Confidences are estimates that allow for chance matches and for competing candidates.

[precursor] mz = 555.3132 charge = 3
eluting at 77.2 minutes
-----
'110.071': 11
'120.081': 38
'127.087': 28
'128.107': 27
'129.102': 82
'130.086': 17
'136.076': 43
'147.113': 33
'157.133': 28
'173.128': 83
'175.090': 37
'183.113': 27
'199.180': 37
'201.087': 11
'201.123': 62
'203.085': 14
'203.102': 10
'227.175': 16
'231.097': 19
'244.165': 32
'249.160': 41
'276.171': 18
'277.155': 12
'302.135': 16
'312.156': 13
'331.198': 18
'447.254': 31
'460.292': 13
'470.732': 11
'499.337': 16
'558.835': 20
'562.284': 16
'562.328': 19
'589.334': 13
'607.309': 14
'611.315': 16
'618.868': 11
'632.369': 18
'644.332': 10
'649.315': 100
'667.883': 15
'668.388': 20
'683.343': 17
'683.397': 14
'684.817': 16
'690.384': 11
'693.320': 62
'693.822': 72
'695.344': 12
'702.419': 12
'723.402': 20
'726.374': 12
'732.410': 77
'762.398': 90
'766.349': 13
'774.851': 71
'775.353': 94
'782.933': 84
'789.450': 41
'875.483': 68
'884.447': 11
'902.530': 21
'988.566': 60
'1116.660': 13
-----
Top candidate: VTEAFKIILSDSNVK (prob. 0.99)
Mods: none | Formula: C75H126N18O24 | Backbone bonds with an ion: 12 of 14 | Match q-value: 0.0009 | Organism: Pseudomonas aeruginosa | Residues whose order the peaks leave open: S12-V14
What each peak is:
m/z 120.081: immonium F
m/z 129.102: y1-H2O
m/z 130.086: y1-NH3
m/z 147.113: y1
m/z 173.128: a2
m/z 183.113: b2-H2O
m/z 199.180: II-CO internal
m/z 201.087: EA internal
m/z 201.123: b2
m/z 203.102: TE-CO internal
m/z 227.175: II internal
m/z 231.097: TE internal
m/z 276.171: FK internal
m/z 302.135: TEA internal
m/z 312.156: b3-H2O
m/z 447.254: y4
m/z 460.292: AFKI internal
m/z 558.835: y10²⁺
m/z 562.284: y5
m/z 632.369: y11²⁺
m/z 649.315: y6
m/z 667.883: y12²⁺
m/z 668.388: y12²⁺ 13C
m/z 723.402: y13-H2O²⁺
m/z 732.410: y13²⁺
m/z 762.398: y7
m/z 782.933: y14²⁺
m/z 789.450: b7
m/z 875.483: y8
m/z 902.530: b8
m/z 988.566: y9
m/z 1116.660: y10

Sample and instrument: Taxonomy: Pseudomonas aeruginosa PAO1. Sample details: strain: PAO1; genotype: overexpression of pfkA-pfkB-pfpC (KKP) from pHERD20T; treatment: L-arabinose induction; medium: LB with ampicillin. The peptides result from digestion with trypsin. How were the spectra acquired? On Q Exactive HF, using HCD.